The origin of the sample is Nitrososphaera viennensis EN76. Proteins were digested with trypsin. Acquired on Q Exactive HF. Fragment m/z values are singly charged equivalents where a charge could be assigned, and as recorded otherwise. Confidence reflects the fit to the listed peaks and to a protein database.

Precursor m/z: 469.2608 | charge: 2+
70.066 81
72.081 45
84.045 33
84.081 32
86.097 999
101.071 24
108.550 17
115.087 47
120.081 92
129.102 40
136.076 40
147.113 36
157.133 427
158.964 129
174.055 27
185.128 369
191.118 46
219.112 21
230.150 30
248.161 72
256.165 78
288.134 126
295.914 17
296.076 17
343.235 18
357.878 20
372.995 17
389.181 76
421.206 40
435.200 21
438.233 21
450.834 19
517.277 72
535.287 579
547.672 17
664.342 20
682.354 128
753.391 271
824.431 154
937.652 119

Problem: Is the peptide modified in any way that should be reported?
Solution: Yes. To be listed: oxidation to kynurenine on W6.

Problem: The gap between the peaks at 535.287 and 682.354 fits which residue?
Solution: Measured gap 147.067 versus residue mass 147.068: a match to phenylalanine (F).

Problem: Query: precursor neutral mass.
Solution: It comes to 936.507 Da, via (m/z − 1.00728) × 2.

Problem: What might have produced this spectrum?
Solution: LAAFPW(+3.99)TK
Chance of being right: 90%

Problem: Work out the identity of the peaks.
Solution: 70.066: Imm-P; 84.081: Imm-K-NH3; 86.097: Imm-L/I; 120.081: Imm-F; 129.102: y(1)-H2O; 147.113: y(1); 157.133: a(2); 185.128: b(2); 191.118: int. AF-CO; 219.112: int. AF; 230.150: y(2)-H2O; 248.161: y(2); 256.165: b(3); 288.134: int. PW(+3.99); 389.181: int. PW(+3.99)T; 421.206: y(3)-NH3; 435.200: int. FPW(+3.99); 438.233: y(3); 517.277: y(4)-H2O; 535.287: y(4); 664.342: y(5)-H2O; 682.354: y(5); 753.391: y(6); 824.431: y(7)

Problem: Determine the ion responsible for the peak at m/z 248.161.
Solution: m/z 248.161 is labelled y(2), which refers to the last 2 residues (TK), charge 1+.